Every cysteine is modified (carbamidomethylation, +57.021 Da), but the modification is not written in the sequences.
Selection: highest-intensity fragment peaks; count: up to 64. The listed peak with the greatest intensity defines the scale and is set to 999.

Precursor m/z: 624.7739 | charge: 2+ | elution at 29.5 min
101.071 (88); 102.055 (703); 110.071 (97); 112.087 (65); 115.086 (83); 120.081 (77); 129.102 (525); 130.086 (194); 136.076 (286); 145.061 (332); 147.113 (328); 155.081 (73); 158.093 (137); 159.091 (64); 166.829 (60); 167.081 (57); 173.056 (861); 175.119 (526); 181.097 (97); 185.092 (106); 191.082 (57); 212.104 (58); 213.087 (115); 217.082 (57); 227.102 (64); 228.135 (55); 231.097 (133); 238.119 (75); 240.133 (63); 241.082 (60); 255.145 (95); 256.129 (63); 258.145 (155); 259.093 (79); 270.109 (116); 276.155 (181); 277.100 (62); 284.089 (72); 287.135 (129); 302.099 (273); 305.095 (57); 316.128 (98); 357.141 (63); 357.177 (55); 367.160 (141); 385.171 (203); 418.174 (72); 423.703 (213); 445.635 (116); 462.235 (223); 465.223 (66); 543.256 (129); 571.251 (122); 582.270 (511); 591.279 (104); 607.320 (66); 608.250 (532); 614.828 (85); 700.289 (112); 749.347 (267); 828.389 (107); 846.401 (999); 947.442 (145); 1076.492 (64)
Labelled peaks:
* 846.401 = y7
* 173.056 = b1
* 102.055 = imm. E
* 129.102 = y1-18
* 145.061 = a1
* 147.113 = y1
* 302.099 = b2
* 749.347 = y6
* 462.235 = y3
* 423.703 = y7(2+)
* 385.171 = int ETPG
* 130.086 = y1-17
* 276.155 = y2
* 258.145 = y2-18
* 947.442 = y8
* 231.097 = int ET
* 571.251 = int PGTEW
* 213.087 = int ET-18
* 828.389 = y7-18
* 591.279 = y4
* 316.128 = int EW
* 238.119 = int TPG-18
* 155.081 = int PG
* 284.089 = b2-18
* 465.223 = y8-18(2+)
* 159.091 = imm. W
* 1076.492 = y9
* 256.129 = int TPG
* 357.177 = int TPGT
ID: (+43.01)-EETPGTEWEK
Confidence: high
PTMs: carbamylation on the N-terminus; Calculated mass: 1247.5306 Da; Precursor error: +2.1 ppm; Backbone bonds with an ion: 8 of 9; Organism: Homo sapiens

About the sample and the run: Species: Homo sapiens. Sample conditions: clinical group: histologically normal; time: adult; material: adrenal gland; extract: basic reversed-phase peptide fractionation; method: basic reversed-phase fractionation, LTQ Orbitrap Velos; fraction: 33. The digest was prepared with trypsin. Fragmented by HCD.